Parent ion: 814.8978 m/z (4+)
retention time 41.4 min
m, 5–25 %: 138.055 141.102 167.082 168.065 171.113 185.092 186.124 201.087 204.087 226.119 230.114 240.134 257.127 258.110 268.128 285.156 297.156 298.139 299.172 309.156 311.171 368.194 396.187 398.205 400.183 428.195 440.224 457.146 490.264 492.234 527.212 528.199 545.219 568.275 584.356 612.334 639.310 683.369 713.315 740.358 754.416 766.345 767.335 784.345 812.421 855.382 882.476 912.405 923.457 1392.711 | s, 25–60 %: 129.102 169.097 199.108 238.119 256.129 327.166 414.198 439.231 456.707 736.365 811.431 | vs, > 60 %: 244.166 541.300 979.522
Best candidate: QTEDAPAAAGAEAANVAPSAAPTSQPAGAAAPAEPK (90%)
Formula: C137H218N40O52; Intensity explained: 63%; Cleavages seen: 15 of 35; Protein match: Actin cytoskeleton protein (VIP1), putative (NFIA_085450, A1DGT4); Measured neutral mass: 3255.562 Da; Residues whose order the peaks leave open: Q1-T2, E3-A5, P6-A7, A11-A21, P22-Q25, P32-E34, P35-K36
Peak identities: 129.102: y1-H2O; 226.119: int(PAG); 230.114: b2; 238.119: int(APS-H2O); 240.134: int(APA); 244.166: y2; 256.129: int(APS); 257.127: int(AAN); 258.110: int(GAE); 285.156: int(ANV); 297.156: int(QPA); 298.139: int(PAE); 311.171: int(APAA); 327.166: int(APSA); 368.194: int(PAAAG); 414.198: int(PTSQ); 439.231: int(PAAAGA); 490.264: y11²⁺; 527.212: b5-H2O; 528.199: b5-NH3; 541.300: y5; 545.219: b5; 612.334: y6; 683.369: y7; 713.315: b7; 754.416: y8; 766.345: b8-H2O; 784.345: b8; 811.431: y9; 855.382: b9; 882.476: y10; 912.405: b10; 979.522: y11; 1392.711: y15

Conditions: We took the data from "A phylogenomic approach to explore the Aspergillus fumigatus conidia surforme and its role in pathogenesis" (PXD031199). Conditions of this sample: material: conidial surface peptides (trypsin shaving); medium: potato dextrose agar. For digestion, trypsin was used. Measurements were performed with Q Exactive HF as the instrument.